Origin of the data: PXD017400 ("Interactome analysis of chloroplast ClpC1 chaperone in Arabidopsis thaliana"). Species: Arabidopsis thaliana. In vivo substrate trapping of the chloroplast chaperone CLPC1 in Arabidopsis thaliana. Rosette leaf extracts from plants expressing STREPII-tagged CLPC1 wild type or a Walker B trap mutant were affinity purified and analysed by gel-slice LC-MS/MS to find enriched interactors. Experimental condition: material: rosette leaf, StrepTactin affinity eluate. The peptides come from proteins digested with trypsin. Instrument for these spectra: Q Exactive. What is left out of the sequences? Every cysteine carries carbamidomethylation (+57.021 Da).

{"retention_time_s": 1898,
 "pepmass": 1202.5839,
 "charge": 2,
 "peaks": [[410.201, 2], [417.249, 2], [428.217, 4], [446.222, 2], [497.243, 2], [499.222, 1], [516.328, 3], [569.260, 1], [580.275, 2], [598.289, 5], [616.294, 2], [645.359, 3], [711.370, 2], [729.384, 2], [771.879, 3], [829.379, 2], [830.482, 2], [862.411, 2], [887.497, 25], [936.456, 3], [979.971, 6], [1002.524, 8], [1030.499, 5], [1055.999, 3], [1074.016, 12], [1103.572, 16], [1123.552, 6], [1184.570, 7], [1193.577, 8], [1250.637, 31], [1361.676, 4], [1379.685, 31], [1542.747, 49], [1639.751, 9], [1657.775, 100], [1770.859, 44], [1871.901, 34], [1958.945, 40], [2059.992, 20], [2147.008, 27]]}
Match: SAVSTSTIDYEFTDGGKEVELR
Conf.: near certain
Backbone bonds with an ion: 16 of 21 | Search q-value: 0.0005 | Observed mass: 2403.153 Da | Order not fixed by the main ion series: S1-A2, G16-K17, E18-V19, E20-R22
Matched peaks: 417.249: y3 | 645.359: y5 | 830.482: y7 | 887.497: y8 | 1002.524: y9 | 1103.572: y10 | 1250.637: y11 | 1379.685: y12 | 1542.747: y13 | 771.879: y13^2+ | 1657.775: y14 | 1770.859: y15 | 1871.901: y16 | 936.456: y16^2+ | 1958.945: y17 | 979.971: y17^2+ | 2059.992: y18 | 1030.499: y18^2+ | 2147.008: y19 | 1074.016: y19^2+ | 1123.552: y20^2+ | 446.222: b5 | 862.411: b9 | 1361.676: y12-H2O | 1639.751: y14-H2O | 428.217: b5-H2O | 616.294: b7-H2O | 729.384: b8-H2O | 1193.577: precursor-H2O^2+